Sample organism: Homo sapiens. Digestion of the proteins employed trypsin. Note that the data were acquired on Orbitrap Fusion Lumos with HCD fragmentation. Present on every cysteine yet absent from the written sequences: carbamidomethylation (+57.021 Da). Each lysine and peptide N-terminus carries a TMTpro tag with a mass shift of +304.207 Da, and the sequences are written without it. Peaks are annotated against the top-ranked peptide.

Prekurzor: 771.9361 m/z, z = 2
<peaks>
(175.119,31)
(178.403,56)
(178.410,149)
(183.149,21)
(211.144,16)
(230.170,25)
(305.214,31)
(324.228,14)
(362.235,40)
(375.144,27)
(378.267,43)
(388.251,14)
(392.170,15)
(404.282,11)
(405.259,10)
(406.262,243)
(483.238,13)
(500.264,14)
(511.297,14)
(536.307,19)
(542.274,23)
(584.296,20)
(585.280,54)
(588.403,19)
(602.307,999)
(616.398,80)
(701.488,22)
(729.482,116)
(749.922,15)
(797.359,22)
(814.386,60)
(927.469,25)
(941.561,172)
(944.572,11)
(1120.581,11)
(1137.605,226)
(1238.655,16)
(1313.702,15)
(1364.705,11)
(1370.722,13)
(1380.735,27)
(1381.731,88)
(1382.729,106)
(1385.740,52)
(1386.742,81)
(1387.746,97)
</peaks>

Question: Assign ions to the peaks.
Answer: 175.119 [y1], 183.149 [int(PL-CO)], 211.144 [int(PL)], 305.214 [intact tag], 324.228 [int(PLL)], 375.144 [y3-NH3], 378.267 [a1], 392.170 [y3], 406.262 [b1], 536.307 [int(PLLPD)], 585.280 [y5-NH3], 588.403 [a3], 602.307 [y5], 616.398 [b3], 701.488 [a4], 729.482 [b4], 797.359 [y7-NH3], 814.386 [y7], 927.469 [y8], 941.561 [b6], 1120.581 [y10-NH3], 1137.605 [y10]

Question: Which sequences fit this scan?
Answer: TPLLPDPLGCR (prob. 99%)